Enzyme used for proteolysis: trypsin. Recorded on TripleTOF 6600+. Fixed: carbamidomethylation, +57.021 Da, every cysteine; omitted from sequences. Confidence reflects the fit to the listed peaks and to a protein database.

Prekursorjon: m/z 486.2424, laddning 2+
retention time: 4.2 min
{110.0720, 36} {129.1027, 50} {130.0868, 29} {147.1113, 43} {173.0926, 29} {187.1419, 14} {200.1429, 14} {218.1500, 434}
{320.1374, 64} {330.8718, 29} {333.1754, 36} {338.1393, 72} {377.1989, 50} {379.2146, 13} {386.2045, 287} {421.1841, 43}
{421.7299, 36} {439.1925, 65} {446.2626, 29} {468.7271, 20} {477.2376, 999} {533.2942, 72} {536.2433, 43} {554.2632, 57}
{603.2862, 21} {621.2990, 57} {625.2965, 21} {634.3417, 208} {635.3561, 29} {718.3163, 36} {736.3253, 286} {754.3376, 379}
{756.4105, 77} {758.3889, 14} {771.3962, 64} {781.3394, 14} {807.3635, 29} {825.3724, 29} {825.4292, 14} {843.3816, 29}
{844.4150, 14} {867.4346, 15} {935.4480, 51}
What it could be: {"EAHTSLDAK": "99%"}
Mods: none
Molecular formula: C40H66N12O16
Monoisotopic mass: 970.4720 Da
Precursor mass error: -1.8 ppm
Residues the ladder does not order: none
Fragment annotation:
mz,ion
477.2376,p-H2O^2
218.1500,y2
754.3376,b7
386.2045,y7^2
736.3253,b7-H2O
634.3417,y6
338.1393,b3
533.2942,y5
439.1925,b4
320.1374,b3-H2O
771.3962,y7
621.2990,b6-H2O
129.1027,y1-H2O
377.1989,y7-H2O^2
421.1841,b4-H2O
147.1113,y1
110.0720,H immonium
333.1754,y3
421.7299,y8^2
825.3724,b8
130.0868,y1-NH3
173.0926,a2
446.2626,y4
807.3635,b8-H2O